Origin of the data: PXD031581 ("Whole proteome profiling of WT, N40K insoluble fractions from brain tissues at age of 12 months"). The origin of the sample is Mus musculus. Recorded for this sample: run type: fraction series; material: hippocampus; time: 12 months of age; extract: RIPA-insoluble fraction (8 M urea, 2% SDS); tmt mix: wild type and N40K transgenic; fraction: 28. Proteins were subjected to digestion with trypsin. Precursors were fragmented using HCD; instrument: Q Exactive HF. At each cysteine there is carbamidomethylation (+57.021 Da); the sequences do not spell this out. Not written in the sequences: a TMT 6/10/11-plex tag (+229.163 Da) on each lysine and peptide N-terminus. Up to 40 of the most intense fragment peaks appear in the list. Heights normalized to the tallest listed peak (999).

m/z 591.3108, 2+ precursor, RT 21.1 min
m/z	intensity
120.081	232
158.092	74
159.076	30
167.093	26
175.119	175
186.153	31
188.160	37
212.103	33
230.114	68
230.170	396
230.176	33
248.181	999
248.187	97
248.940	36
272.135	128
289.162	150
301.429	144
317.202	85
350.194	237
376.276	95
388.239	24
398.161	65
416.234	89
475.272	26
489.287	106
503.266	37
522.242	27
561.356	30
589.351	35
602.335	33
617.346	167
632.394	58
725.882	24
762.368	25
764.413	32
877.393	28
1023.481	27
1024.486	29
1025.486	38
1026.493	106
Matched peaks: y1 +R at 175.119, y2 +N at 289.162, b1 +S at 317.202, b2 +A at 388.239, b3 +T at 489.287, b4 +Q at 617.346, b5 +F at 764.413, y1-NH3 at 158.092, y2-NH3 at 272.135, a4 at 589.351, immonium F at 120.081, cleaved tag at 230.170
Candidate peptides: {"SATQFENR": 0.99}
Modified residues: only the fixed ones
Monoisotopic mass: 1180.6039 Da
Precursor error: +2.6 ppm
Bonds covered: 7 of 7
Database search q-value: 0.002
Protein match: E3 ubiquitin-protein ligase makorin-3 (Mkrn3, Q60764)
Further peaks fit a co-eluting peptide: ADSVCDGHAAGQK [z=3] - y1 at 376.276, b2 at 416.234, b3 at 503.266, y3 at 561.356, b4 at 602.335, y4 at 632.394, b5 at 762.368, b6 at 877.393